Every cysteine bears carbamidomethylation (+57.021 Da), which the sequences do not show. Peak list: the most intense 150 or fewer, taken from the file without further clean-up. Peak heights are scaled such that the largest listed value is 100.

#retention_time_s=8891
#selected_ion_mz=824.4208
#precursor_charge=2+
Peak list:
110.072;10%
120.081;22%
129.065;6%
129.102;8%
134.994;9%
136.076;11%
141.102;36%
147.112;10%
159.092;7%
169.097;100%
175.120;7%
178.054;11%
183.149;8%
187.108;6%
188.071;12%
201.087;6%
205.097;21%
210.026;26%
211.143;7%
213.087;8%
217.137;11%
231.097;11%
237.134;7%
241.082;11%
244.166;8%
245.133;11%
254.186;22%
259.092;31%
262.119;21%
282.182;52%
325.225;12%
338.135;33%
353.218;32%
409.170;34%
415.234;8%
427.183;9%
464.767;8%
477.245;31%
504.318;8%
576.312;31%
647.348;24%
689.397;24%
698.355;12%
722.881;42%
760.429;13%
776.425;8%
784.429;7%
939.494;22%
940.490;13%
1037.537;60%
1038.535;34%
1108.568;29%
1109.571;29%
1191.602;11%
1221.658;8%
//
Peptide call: EEPAIAPIEHVLSGW
Match confidence: confident
Close rivals: -
Elemental formula: C76H114N18O23 | Error: -2.0 ppm | Backbone bonds with an ion: 7 of 14 | From protein: U3 small nucleolar RNA-associated protein 14 homolog A (UTP14A, Q9BVJ6) | Organism: Homo sapiens | Cleavage: one end was not made by the enzyme | Stretches of unproven order: P3-A4, P7-E9, H10-S13
Ion assignments: 205.097 -> y1 | 262.119 -> y2 | 698.355 -> y6 | 1037.537 -> y9 | 1108.568 -> y10 | 1221.658 -> y11 | 259.092 -> b2 | 427.183 -> b4 | 241.082 -> b2-H2O | 338.135 -> b3-H2O | 409.170 -> b4-H2O | 231.097 -> a2 | 282.182 -> int(PAI) | 353.218 -> int(PAIA) | 477.245 -> int(PIEH) | 576.312 -> int(PIEHV) | 689.397 -> int(PIEHVL) | 110.072 -> Imm-H | 159.092 -> Imm-W | 1038.535 -> y9 M+1 | 1109.571 -> y10 M+1

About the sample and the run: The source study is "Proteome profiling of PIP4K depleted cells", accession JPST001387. The sample derives from Homo sapiens. The study asks which proteins act downstream of the PIP4K lipid kinases, which are linked to growth, metabolism and genome integrity. PIP4K2A, PIP4K2B or both were depleted in U2OS osteosarcoma cells and whole proteomes were compared with controls by LC-MS/MS, in four groups of three replicates. The sample: strain: U2OS; material: cells. The proteins underwent trypsin digestion. Spectra from Q Exactive.